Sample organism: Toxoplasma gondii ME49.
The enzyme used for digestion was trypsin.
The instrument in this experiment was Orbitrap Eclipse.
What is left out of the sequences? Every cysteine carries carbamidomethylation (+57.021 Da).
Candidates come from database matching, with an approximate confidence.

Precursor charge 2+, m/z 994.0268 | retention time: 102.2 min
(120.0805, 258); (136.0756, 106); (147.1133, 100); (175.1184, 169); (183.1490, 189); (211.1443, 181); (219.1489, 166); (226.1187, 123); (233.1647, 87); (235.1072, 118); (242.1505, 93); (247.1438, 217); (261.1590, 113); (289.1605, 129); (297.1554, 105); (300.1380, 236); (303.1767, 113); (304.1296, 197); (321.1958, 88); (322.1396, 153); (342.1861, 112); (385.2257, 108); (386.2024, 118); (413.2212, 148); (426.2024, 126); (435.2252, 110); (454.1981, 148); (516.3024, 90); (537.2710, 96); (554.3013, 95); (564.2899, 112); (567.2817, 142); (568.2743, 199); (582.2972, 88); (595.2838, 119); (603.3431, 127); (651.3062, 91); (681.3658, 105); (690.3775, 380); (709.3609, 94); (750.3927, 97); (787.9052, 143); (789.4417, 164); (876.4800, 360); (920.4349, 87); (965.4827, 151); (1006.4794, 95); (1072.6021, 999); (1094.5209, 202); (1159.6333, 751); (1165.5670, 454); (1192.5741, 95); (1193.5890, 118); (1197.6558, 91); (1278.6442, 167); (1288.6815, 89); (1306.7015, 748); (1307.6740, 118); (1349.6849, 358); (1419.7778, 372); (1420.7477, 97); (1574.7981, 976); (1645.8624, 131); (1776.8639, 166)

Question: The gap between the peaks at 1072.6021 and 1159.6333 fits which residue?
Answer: Here the gap is 87.0312, a match for serine (S) with its residue mass of 87.0320.

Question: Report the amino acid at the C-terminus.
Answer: K, lysine.

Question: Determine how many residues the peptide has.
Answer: The peptide has 18 residues.

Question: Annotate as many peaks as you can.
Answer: imm. F 120.0805; y1+ 147.1133; a2+ 219.1489; internal-FL-CO 233.1647; internal-FS 235.1072; internal-LQ 242.1505; b2+ 247.1438; internal-FL 261.1590; internal-FSS-H2O 304.1296; internal-FSS 322.1396; y3-NH3+ 386.2024; internal-SSFL 435.2252; b5+ 568.2743; y5+ 603.3431; b6+ 681.3658; y6+ 690.3775; y7+ 789.4417; y8+ 876.4800; y10+ 1072.6021; y11+ 1159.6333; y12-H2O+ 1288.6815; y12+ 1306.7015; y13+ 1419.7778

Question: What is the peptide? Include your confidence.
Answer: VFSSFLFSPVSVSSLQQK
Probability correct: 99%

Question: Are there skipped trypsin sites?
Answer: No missed sites.

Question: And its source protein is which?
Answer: Uncharacterized protein (TGME49_213300, S8GH61), residues 4185 to 4202.

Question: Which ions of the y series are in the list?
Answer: y1, y5, y6, y7, y8, y10, y11, y12 and y13.